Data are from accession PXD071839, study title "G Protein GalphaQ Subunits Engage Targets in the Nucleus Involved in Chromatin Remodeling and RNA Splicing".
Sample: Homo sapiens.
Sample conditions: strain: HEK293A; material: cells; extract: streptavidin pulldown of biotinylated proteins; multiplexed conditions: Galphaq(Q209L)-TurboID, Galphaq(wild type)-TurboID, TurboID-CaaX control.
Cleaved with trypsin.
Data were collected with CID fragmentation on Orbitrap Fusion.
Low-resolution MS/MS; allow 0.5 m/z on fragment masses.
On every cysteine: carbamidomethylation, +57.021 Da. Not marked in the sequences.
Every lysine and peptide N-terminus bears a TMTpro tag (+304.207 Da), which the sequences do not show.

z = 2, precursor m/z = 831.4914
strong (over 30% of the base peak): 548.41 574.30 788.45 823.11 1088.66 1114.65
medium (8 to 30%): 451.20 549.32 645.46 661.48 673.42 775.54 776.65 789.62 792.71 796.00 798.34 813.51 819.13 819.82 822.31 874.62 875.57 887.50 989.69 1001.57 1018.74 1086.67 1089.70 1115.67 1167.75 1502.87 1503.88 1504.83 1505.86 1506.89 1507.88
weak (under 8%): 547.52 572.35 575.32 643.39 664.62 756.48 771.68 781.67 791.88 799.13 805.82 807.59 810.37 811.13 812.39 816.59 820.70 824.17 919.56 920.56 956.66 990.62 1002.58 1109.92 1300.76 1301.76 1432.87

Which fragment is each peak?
[(451.20, "y1 +K"), (548.41, "y2 +P"), (661.48, "y3 +L"), (775.54, "y4 +N"), (874.62, "y5 +V"), (989.69, "y6 +D"), (1088.66, "y7 +V"), (1300.76, "y9 +PD"), (574.30, "b3 +GPD"), (673.42, "b4 +V"), (788.45, "b5 +D"), (887.50, "b6 +V"), (1001.57, "b7 +N"), (1114.65, "b8 +L"), (643.39, "y3-H2O"), (645.46, "a4"), (1086.67, "a8"), (549.32, "y2 13C"), (575.32, "b3 13C"), (776.65, "y4 13C"), (789.62, "b5 13C"), (875.57, "y5 13C"), (990.62, "y6 13C"), (1002.58, "b7 13C"), (1089.70, "y7 13C"), (1115.67, "b8 13C"), (1301.76, "y9 13C")]

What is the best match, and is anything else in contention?
1. GPDVDVNLPK (99%)

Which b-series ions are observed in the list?
b3, b4, b5, b6, b7 and b8.

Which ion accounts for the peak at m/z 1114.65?
The ion observed at m/z 1114.65 is b8. It represents the first 8 residues (GPDVDVNL), charge 1+.

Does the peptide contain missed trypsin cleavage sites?
No.

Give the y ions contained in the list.
y1, y2, y3, y4, y5, y6, y7 and y9.